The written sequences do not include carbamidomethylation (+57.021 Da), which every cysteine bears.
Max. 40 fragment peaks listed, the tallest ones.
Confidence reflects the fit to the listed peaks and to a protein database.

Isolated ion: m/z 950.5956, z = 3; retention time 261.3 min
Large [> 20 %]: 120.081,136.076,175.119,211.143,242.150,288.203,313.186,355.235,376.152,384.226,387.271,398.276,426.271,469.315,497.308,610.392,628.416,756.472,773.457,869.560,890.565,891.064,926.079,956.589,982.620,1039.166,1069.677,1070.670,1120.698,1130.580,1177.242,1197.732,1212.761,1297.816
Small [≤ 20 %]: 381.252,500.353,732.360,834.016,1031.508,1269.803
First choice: AALGLALYLIALRTLVQLSLQQLVLR (0.99)
PTMs: none
Molecular formula: C133H233N35O33
Calculated mass: 2848.7630 Da
Precursor error: +0.7 ppm
Explained intensity: 87%
Bonds covered: 20 of 25
Taxon: Homo sapiens
Neutral mass: 2848.765 Da
Peaks accounted for: imm Y (136.076), y1 (175.119), internal-QL (242.150), y2 (288.203), b4 (313.186), internal-ALGL (355.235), y3 (387.271), a5 (398.276), b5 (426.271), a6 (469.315), b6 (497.308), y4 (500.353), b7 (610.392), y5 (628.416), y6 (756.472), b8 (773.457), y14²⁺ (834.016), y7 (869.560), y15²⁺ (890.565), b17²⁺ (891.064), y16²⁺ (926.079), y8 (956.589), y17²⁺ (982.620), y18²⁺ (1039.166), y9 (1069.677), b11 (1070.670), y19²⁺ (1120.698), y20²⁺ (1177.242), y10 (1197.732), y21²⁺ (1212.761), y23²⁺ (1297.816)

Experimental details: Taxonomy: Homo sapiens. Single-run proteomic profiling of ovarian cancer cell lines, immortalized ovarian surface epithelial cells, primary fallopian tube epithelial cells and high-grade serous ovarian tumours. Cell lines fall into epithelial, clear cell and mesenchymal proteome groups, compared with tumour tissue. Recorded for this sample: material: cell line; strain: SNU119. Proteins were digested with trypsin. Fragmentation method: HCD.